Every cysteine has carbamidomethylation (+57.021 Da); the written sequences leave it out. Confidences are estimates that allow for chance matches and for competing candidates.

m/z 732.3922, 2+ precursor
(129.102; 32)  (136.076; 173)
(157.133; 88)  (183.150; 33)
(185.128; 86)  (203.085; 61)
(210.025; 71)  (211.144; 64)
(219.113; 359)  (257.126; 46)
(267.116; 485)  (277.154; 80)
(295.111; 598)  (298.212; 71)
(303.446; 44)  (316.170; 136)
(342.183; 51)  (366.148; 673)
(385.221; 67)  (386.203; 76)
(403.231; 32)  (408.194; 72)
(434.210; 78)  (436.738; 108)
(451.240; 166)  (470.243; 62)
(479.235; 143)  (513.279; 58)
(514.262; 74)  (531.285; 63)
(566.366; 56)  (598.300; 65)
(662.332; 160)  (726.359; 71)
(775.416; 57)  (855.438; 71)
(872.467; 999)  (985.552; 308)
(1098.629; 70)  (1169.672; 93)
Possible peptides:
1) YMAILPLMQQQK - 0.99
PTMs: none | Molecular formula: C66H110N16O17S2 | Precursor mass error: +1.5 ppm | Cleavages seen: 8 of 11 | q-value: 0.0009 | Protein match: Exosome complex component 10 homolog (Dvir\GJ23053, B4M173) | Taxon: Drosophila virilis | Precursor neutral mass: 1462.770 Da | Order not fixed by the main ion series: Y1-M2, Q10-K12
Assigned peaks: 403.231 -> y3, 531.285 -> y4, 662.332 -> y5, 775.416 -> y6, 872.467 -> y7, 436.738 -> y7++, 985.552 -> y8, 1098.629 -> y9, 1169.672 -> y10, 295.111 -> b2, 366.148 -> b3, 479.235 -> b4, 129.102 -> y1-H2O, 385.221 -> y3-H2O, 386.203 -> y3-NH3, 513.279 -> y4-H2O, 514.262 -> y4-NH3, 855.438 -> y7-NH3, 267.116 -> a2, 451.240 -> a4, 157.133 -> int AI-CO, 183.150 -> int LP-CO, 185.128 -> int AI, 203.085 -> int MA, 211.144 -> int LP, 257.126 -> int QQ, 298.212 -> int AIL, 316.170 -> int MAI, 342.183 -> int PLM, 470.243 -> int PLMQ, 598.300 -> int PLMQQ, 726.359 -> int PLMQQQ, 136.076 -> immonium Y

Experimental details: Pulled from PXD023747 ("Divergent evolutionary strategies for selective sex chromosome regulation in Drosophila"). Sample origin: Drosophila virilis. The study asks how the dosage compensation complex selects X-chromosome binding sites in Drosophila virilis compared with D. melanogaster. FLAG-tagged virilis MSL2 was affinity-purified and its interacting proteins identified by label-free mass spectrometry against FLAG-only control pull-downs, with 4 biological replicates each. Recorded for this sample: treatment: FLAG-only control pull-down; extract: anti-FLAG affinity purification, on-bead tryptic digest. Enzymatic digestion was performed using trypsin. MS/MS on Q Exactive HF, fragmentation by HCD.